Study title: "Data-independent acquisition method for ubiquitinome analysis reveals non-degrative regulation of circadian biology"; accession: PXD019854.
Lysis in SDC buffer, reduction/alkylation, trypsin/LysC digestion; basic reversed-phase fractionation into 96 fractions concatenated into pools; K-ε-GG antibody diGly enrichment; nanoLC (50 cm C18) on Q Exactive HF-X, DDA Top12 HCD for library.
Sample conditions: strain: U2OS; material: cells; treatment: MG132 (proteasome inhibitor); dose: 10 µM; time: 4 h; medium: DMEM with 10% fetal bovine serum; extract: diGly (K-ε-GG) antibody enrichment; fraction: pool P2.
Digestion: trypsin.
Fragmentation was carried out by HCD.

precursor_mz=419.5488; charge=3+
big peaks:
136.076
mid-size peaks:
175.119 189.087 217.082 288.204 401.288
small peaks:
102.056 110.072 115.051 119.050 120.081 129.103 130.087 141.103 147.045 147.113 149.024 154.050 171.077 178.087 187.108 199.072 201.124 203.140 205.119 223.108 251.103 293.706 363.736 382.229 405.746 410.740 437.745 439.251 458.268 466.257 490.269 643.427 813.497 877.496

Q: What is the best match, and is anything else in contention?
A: YSESM(ox)K(gg)ILR
Estimated confidence: 99%
Next best: none found

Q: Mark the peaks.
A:
| m/z | ion |
|---|---|
| 102.056 | immonium E |
| 136.076 | immonium Y |
| 175.119 | y1 |
| 189.087 | SE-28 internal |
| 199.072 | SE-18 internal |
| 217.082 | SE internal |
| 223.108 | a2 |
| 251.103 | b2 |
| 288.204 | y2 |
| 401.288 | y3 |
| 439.251 | y6^2 |
| 643.427 | y4 |
| 813.497 | y6-64 |
| 877.496 | y6 |

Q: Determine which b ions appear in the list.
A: b2.

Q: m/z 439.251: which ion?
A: The ion y6^2 gives the peak at m/z 439.251; it corresponds to the last 6 residues (SMKILR), charge 2+.

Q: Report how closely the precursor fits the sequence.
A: Using the theoretical m/z of 419.5483, one obtains an error of +1.2 ppm.